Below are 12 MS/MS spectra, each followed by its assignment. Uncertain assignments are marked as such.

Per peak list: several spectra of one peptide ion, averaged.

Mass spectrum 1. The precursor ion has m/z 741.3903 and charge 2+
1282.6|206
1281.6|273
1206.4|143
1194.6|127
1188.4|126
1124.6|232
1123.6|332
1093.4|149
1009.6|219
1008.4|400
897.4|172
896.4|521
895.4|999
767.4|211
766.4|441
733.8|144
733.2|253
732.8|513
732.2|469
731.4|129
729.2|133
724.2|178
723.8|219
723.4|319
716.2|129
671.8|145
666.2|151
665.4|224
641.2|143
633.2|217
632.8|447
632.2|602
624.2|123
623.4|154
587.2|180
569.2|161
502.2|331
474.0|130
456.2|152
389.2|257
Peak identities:
mz,ion
389.2,y_3
502.2,y_4
665.4,y_5
766.4,y_6
895.4,y_7
1008.4,y_8
1123.6,y_9
1194.6,y_10
1281.6,y_11
641.2,y_11 2+
474.0,b_5
587.2,b_6
716.2,b_7
1093.4,b_10
1206.4,b_11
456.2,b_5-H2O
569.2,b_6-H2O
732.8,prec-H2O 2+
767.4,y_6 isotope
896.4,y_7 isotope
1009.6,y_8 isotope
1124.6,y_9 isotope
1282.6,y_11 isotope
Proposed peptide: LSSADIETYLLEK
Conf.: confident, 99%
Matched intensity: 62%

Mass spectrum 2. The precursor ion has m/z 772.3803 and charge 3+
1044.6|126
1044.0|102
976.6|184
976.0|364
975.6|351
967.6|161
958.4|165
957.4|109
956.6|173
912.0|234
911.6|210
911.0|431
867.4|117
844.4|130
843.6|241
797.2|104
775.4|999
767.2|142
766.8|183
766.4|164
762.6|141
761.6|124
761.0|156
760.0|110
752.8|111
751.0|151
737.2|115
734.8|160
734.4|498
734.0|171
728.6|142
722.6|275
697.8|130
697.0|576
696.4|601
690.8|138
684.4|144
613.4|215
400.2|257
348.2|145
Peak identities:
mz,ion
400.2,y_3
613.4,y_5
843.6,y_7
956.6,y_8
867.4,y_16 2+
911.0,y_17 2+
975.6,y_18 2+
1044.0,y_19 2+
696.4,y_19 3+
734.4,y_20 3+
737.2,b_14 2+
958.4,b_18 2+
348.2,b_3-H2O
766.8,prec-H2O 3+
844.4,y_7 isotope
957.4,y_8 isotope
Proposed peptide: DLHESSFSLSGAQIDDNVPKR
Conf.: probable, 90%
Matched intensity: 42%

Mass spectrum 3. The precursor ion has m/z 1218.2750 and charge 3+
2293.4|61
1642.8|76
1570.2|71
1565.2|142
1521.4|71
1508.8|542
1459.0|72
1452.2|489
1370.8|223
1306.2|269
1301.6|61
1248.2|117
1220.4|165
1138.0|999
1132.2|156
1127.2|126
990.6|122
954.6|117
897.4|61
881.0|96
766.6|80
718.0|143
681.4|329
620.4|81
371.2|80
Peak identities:
mz,ion
371.2,y_3
681.4,y_12 2+
766.6,y_14 2+
881.0,y_16 2+
954.6,y_17 2+
1248.2,y_22 2+
1565.2,y_27 2+
620.4,b_6-H2O
897.4,b_8-NH3
1138.0,y_30 3+ or b_20-H2O 2+
Proposed peptide: EIPANIIYEDDQC[Carbamidomethyl]IAFNDVAPQAPTHFLVVPR
Conf.: possible, 60%
Close rivals: something unlisted [possible, 40%]

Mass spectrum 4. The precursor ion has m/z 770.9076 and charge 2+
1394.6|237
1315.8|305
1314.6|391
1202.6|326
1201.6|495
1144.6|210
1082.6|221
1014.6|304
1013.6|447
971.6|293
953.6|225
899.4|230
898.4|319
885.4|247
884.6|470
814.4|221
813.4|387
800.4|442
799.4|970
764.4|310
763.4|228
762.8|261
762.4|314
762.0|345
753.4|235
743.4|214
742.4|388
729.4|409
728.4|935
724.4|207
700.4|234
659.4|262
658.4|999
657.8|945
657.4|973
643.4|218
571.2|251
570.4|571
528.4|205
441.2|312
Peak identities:
mz,ion
441.2,y_3
570.4,y_4
657.4,y_5
728.4,y_6
799.4,y_7
898.4,y_8
1013.6,y_9
1144.6,y_10
1201.6,y_11
1314.6,y_12
657.8,y_12 2+
528.4,b_5
643.4,b_6
742.4,b_7
813.4,b_8
884.6,b_9
971.6,b_10
1394.6,b_13
724.4,b_7-H2O
953.6,b_10-H2O
1082.6,b_11-H2O
762.0,prec-H2O 2+
729.4,y_6 isotope
743.4,b_7 isotope
800.4,y_7 isotope
814.4,b_8 isotope
885.4,b_9 isotope
899.4,y_8 isotope
1014.6,y_9 isotope
1202.6,y_11 isotope
Proposed peptide: IIIGMDVAASEFFK
Conf.: confident, 99%
Matched intensity: 78%

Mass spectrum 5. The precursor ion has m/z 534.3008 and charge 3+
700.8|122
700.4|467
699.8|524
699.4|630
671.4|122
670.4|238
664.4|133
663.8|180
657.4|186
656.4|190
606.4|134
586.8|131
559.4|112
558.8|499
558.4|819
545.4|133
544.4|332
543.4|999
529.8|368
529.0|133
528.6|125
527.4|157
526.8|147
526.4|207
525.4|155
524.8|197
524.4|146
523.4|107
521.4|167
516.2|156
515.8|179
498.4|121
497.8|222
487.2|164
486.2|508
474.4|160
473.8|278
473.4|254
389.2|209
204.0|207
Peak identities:
mz,ion
204.0,y_2
486.2,y_6
543.4,y_7
656.4,y_8
473.4,b_8 2+
529.8,b_9 2+
558.4,b_10 2+
586.8,b_11 2+
699.8,b_14 2+
663.8,b_13 2+ or y_14 2+
487.2,y_6 isotope
544.4,y_7 isotope
Proposed peptide: M[Oxidation]KPQVVFVLGGPGAGK
Conf.: probable, 90%
Matched intensity: 45%

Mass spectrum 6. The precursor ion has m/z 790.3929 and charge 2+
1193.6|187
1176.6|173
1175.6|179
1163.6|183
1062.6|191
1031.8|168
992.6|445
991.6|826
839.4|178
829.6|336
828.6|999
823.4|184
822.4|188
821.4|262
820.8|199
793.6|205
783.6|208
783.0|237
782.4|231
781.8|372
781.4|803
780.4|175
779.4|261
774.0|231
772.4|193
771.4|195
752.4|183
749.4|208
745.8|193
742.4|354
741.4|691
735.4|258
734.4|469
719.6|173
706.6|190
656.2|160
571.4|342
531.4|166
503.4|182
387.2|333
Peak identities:
mz,ion
387.2,y_3
531.4,y_5
741.4,y_7
828.6,y_8
991.6,y_9
1062.6,y_10
1163.6,y_11
656.2,y_12 2+
752.4,b_7
839.4,b_8
1193.6,b_12
571.4,b_6-H2O
734.4,b_7-H2O
821.4,b_8-H2O
1175.6,b_12-H2O
781.4,prec-H2O 2+
735.4,b_7-H2O isotope
742.4,y_7 isotope
829.6,y_8 isotope
992.6,y_9 isotope
Proposed peptide: GLVM[Oxidation]TAYSPLGSPDR
Conf.: confident, 99%
Matched intensity: 64%

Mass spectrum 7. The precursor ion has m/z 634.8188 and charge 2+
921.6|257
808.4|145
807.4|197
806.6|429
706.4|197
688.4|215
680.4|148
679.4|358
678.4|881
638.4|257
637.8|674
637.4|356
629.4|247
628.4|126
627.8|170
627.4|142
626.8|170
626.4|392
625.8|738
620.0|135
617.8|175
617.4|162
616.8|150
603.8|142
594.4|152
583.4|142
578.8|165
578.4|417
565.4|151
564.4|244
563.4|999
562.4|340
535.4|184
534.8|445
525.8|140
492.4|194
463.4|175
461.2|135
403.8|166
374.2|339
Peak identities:
mz,ion
492.4,y_4
563.4,y_5
678.4,y_6
806.6,y_7
403.8,y_7 2+
921.6,y_8
534.8,y_9 2+
578.4,y_10 2+
463.4,b_4
706.4,b_6
688.4,b_6-H2O
625.8,prec-H2O 2+
564.4,y_5 isotope
679.4,y_6 isotope
807.4,y_7 isotope
Proposed peptide: LSFDKDAMVSR
Conf.: confident, 99%
Matched intensity: 53%

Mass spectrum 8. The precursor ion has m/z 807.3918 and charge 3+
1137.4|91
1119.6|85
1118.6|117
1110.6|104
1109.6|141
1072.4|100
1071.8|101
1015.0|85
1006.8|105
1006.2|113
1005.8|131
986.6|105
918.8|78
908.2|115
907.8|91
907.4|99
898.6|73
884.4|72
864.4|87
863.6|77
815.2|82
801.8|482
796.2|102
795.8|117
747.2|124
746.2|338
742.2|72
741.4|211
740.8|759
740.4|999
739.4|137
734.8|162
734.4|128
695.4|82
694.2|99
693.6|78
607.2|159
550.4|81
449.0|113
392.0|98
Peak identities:
mz,ion
392.0,y_3
449.0,y_4
550.4,y_5
607.2,y_6
694.2,y_7
1118.6,y_23 2+
739.4,b_8
1109.6,b_11
864.4,b_18 2+
907.4,b_19 2+
986.6,b_21 2+
1015.0,b_22 2+
1071.8,b_23 2+
1137.4,b_24 2+
898.6,b_19-H2O 2+
1006.2,b_22-H2O 2+
1110.6,b_11 isotope
Proposed peptide: AIPAADLSEQISTAGTEASGTGNMK
Conf.: probable, 90%
Matched intensity: 28%

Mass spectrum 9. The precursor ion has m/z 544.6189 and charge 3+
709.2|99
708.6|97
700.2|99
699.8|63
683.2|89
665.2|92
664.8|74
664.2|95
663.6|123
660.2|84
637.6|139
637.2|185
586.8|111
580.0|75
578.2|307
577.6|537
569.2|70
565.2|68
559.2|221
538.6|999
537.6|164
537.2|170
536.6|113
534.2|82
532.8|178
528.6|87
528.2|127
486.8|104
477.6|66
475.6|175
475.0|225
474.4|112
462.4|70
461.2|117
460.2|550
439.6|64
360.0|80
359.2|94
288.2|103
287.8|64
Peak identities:
mz,ion
288.2,y_2
359.2,y_3
460.2,y_4
559.2,y_5
439.6,y_8 2+
475.6,y_9 2+
709.2,y_13 2+
683.2,b_6
486.8,b_9 2+
537.2,b_10 2+
586.8,b_11 2+
637.2,b_12 2+
699.8,y_13-H2O 2+
477.6,b_9-H2O 2+
577.6,b_11-H2O 2+
660.2,y_6 or y_12 2+
538.6,prec-H2O 3+
461.2,y_4 isotope
Proposed peptide: NTPQEIAM[Oxidation]ATVTALR
Conf.: confident, 99%
Matched intensity: 60%

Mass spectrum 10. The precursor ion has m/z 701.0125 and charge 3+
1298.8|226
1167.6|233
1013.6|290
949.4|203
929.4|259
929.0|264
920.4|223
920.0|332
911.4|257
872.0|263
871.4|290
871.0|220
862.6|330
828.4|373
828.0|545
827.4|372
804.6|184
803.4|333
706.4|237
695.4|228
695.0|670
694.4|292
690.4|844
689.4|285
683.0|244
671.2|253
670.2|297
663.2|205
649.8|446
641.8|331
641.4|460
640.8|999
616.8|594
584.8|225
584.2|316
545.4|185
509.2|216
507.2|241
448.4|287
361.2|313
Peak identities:
mz,ion
448.4,y_4
690.4,y_6
803.4,y_7
509.2,y_9 2+
1013.6,b_9
507.2,b_9 2+
1298.8,b_12
649.8,b_12 2+
706.4,b_13 2+
827.4,b_15 2+
1167.6,b_11-H2O
640.8,b_12-H2O 2+
361.2,y_3 or b_3
871.0,y_16 2+ or b_16 2+
695.0,prec-H2O 3+
804.6,y_7 isotope
Proposed peptide: NMDPLNDNVATLLNQSVDK
Conf.: probable, 90%
Matched intensity: 46%

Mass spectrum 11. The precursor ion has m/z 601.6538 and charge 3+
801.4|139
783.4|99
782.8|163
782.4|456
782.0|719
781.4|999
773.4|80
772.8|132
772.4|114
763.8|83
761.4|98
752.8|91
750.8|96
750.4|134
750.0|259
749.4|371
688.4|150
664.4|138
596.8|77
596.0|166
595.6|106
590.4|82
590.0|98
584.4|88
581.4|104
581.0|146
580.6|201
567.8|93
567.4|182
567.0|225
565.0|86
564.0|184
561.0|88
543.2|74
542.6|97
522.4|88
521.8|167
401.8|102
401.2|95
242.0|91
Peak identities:
mz,ion
664.4,y_6
801.4,y_7
521.8,y_9 2+
688.4,y_12 2+
752.8,y_13 2+
781.4,y_14 2+
761.4,b_7
772.4,b_14 2+ or y_14-H2O 2+
Proposed peptide: LKGEAM[Oxidation]DLQHGSLFLK
Conf.: probable, 90%
Matched intensity: 27%

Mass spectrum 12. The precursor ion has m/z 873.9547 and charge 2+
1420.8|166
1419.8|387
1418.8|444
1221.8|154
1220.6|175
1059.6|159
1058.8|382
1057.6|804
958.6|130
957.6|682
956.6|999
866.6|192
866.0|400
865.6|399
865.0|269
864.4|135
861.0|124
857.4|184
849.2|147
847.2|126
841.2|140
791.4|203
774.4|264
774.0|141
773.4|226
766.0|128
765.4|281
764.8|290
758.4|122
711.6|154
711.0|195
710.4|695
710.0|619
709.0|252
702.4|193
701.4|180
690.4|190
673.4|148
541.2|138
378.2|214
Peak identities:
mz,ion
758.4,y_6
956.6,y_8
1057.6,y_9
1220.6,y_10
1418.8,y_12
710.0,y_12 2+
774.0,y_13 2+
690.4,b_6
791.4,b_7
673.4,b_6-NH3
773.4,b_7-H2O
774.4,b_7-NH3
865.0,prec-H2O 2+
957.6,y_8 isotope
1419.8,y_12 isotope
Proposed peptide: ISQPTYTPTQQDVLR
Conf.: probable, 90%
Matched intensity: 51%

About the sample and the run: The sample was sourced from Danio rerio. Fragmentation method: CID. Fragments were measured at unit resolution, so match them within 0.5 m/z.